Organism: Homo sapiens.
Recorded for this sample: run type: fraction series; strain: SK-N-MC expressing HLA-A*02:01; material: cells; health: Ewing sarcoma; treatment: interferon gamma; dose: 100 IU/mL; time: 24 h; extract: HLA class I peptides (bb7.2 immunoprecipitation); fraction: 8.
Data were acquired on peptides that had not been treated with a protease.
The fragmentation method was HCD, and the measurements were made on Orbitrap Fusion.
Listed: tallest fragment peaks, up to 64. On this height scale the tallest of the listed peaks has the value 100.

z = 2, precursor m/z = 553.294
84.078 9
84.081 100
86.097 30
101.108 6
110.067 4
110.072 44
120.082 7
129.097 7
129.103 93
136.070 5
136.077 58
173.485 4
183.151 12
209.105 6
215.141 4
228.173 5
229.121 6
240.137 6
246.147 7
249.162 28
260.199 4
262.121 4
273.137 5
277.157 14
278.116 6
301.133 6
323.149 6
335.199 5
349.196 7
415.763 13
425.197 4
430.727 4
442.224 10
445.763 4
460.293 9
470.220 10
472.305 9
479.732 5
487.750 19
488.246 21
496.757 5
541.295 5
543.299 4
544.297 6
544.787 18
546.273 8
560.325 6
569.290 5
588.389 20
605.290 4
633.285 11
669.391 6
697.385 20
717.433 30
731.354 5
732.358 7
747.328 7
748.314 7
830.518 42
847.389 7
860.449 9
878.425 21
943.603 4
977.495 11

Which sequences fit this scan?
* KVFNAHYNL [secure]

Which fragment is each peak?
84.081 (K-NH3 immonium) | 86.097 (L/I immonium) | 101.108 (a1+) | 110.072 (H immonium) | 120.082 (F immonium) | 136.077 (Y immonium) | 228.173 (b2+) | 229.121 (y2-NH3+) | 246.147 (y2+) | 323.149 (int(NAH)) | 349.196 (b6++) | 430.727 (b7++) | 470.220 (int(FNAH)) | 487.750 (b8++) | 543.299 (b5-NH3+) | 544.297 (parent-H2O++) | 544.787 (parent-NH3++) | 546.273 (y4+) | 560.325 (b5+) | 669.391 (a6+) | 697.385 (b6+) | 731.354 (y6+) | 860.449 (b7+) | 878.425 (y7+) | 977.495 (y8+)
Looks chimeric with: YLLEKSRVV (2+, m/z 553.83): 277.157 (b2+) | 460.293 (y4+) | 588.389 (y5+) | 717.433 (y6+) | 830.518 (y7+) | 943.603 (y8+)